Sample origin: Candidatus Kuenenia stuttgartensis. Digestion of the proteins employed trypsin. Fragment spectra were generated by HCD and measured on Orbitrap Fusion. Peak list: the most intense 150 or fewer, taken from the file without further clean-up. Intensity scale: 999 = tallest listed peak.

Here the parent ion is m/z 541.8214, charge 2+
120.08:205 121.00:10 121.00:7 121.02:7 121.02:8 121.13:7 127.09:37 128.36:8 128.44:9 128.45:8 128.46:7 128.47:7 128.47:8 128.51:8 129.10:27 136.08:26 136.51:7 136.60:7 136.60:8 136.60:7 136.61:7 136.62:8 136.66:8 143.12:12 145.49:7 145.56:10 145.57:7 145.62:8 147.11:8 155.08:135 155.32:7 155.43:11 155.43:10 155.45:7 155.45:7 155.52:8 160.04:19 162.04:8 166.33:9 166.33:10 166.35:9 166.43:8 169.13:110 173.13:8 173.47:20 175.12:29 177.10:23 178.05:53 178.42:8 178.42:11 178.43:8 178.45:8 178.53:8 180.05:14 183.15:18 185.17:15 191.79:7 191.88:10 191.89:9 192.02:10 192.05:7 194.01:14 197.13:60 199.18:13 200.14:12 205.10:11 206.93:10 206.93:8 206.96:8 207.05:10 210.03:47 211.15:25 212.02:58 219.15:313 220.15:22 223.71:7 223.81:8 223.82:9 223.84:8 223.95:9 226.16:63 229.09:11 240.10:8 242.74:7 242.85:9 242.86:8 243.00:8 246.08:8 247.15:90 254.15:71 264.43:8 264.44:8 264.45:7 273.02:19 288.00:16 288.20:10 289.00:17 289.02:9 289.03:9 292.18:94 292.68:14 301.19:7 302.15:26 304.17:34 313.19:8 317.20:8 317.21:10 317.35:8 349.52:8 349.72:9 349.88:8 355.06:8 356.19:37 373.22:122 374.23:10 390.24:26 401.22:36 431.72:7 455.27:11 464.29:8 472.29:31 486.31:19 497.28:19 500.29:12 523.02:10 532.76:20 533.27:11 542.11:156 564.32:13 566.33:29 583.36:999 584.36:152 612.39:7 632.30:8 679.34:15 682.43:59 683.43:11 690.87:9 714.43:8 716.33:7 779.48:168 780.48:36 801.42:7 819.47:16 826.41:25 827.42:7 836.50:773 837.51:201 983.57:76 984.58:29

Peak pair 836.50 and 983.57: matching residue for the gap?
Subtraction gives 147.07, which matches the residue mass of phenylalanine (F) (147.07).

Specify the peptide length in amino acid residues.
10 residues long.

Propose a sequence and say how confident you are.
VFGPVPLPTR
Assignment confidence: 99%

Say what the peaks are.
120.08: Imm-F | 127.09: int(GP-CO) | 155.08: int(GP) | 169.13: int(PV-CO) | 175.12: y_1 | 177.10: int(FG-CO) | 183.15: int(PL-CO) | 197.13: int(PV) | 205.10: int(FG) | 211.15: int(PL) | 219.15: a_2 | 220.15: a_2 isotope | 247.15: b_2 | 254.15: int(GPV) | 292.18: y_5^2 | 292.68: y_5^2 isotope | 302.15: int(FGP) | 304.17: b_3 | 356.19: y_3-NH3 | 373.22: y_3 | 374.23: y_3 isotope | 390.24: y_7^2 | 401.22: b_4 | 472.29: a_5 | 486.31: y_4 | 500.29: b_5 | 566.33: y_5-NH3 | 583.36: y_5 | 584.36: y_5 isotope | 682.43: y_6 | 683.43: y_6 isotope | 779.48: y_7 | 780.48: y_7 isotope | 819.47: y_8-NH3 | 836.50: y_8 | 837.51: y_8 isotope | 983.57: y_9 | 984.58: y_9 isotope

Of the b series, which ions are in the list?
b2, b3, b4 and b5.

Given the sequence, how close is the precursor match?
The expected m/z is 541.8215, making the error -0.2 ppm.

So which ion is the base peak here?
The annotation at m/z 583.36 is y_5, which stands for the last 5 residues (PLPTR), charge 1+.

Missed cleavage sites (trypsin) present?
None were missed.